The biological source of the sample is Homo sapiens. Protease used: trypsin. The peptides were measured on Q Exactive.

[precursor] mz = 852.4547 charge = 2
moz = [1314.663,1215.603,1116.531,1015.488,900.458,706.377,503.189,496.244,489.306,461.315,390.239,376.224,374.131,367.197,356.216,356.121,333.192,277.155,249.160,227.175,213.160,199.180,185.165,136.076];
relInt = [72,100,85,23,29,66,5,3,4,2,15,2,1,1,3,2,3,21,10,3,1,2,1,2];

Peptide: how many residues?
The peptide has 15 residues.

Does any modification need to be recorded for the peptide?
Modifications to report: none.

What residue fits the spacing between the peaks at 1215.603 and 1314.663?
A difference of 99.060 is observed; it matches valine (V), residue mass 99.068.

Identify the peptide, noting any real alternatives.
YLIVVTDGHPLEGYK
How sure: 99%

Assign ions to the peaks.
y3 = 367.197, y4 = 496.244, y6 = 706.377, y8 = 900.458, y9 = 1015.488, y10 = 1116.531, y11 = 1215.603, y12 = 1314.663, b2 = 277.155, b3 = 390.239, b4 = 489.306, a2 = 249.160, a4 = 461.315, IV-28 internal = 185.165, LI-28 internal = 199.180, IV internal = 213.160, LI internal = 227.175, imm. Y = 136.076

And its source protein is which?
Collagen alpha-1(VI) chain (COL6A1, P12109), residues 152 to 166.

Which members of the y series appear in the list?
y3, y4, y6, y8, y9, y10, y11 and y12.